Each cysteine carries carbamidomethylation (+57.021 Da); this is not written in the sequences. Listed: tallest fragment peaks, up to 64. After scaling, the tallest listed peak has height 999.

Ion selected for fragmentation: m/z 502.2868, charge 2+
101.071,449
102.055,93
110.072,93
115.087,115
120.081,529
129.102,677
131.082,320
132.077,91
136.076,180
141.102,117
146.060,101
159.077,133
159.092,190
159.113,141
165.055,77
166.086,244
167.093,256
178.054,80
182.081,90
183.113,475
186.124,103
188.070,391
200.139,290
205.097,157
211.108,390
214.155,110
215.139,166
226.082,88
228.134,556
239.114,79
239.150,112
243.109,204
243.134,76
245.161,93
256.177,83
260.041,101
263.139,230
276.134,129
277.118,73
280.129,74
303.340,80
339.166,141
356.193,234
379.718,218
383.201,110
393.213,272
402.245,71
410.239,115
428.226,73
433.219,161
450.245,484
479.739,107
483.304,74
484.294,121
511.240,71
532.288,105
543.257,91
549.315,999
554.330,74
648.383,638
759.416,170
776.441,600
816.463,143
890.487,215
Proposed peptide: LNQVVRQF
Chance of being right: 99%
Modifications: none
Theoretical neutral mass: 1002.5611 Da
Explained intensity: 51%
Cleavages seen: 6 of 7
Observed mass: 1002.559 Da
Termini: one end was not made by the enzyme
Peaks accounted for:
101.071	immonium Q
120.081	immonium F
166.086	y1
200.139	a2
211.108	b2-NH3
228.134	b2
243.109	int(NQ)
256.177	int(VR)
276.134	y2-H2O
277.118	y2-NH3
339.166	b3-NH3
356.193	b3
433.219	y3-NH3
450.245	y3
483.304	int(QVVR)
532.288	y4-NH3
549.315	y4
554.330	b5
648.383	y5
759.416	y6-NH3
776.441	y6
890.487	y7

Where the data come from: Species sampled: Macrostomum lignano. Footprint, tail tissue or PNA pull-down proteins reduced (DTT), alkylated (iodoacetamide), digested with trypsin, chymotrypsin, V8, LysC or LysN, ZipTip C18 cleanup; nano-HPLC C18 column coupled to Q Exactive. Recorded for this sample: strain: DV1; material: adhesive footprints. Digestion: chymotrypsin. Data were collected with HCD fragmentation on Q Exactive.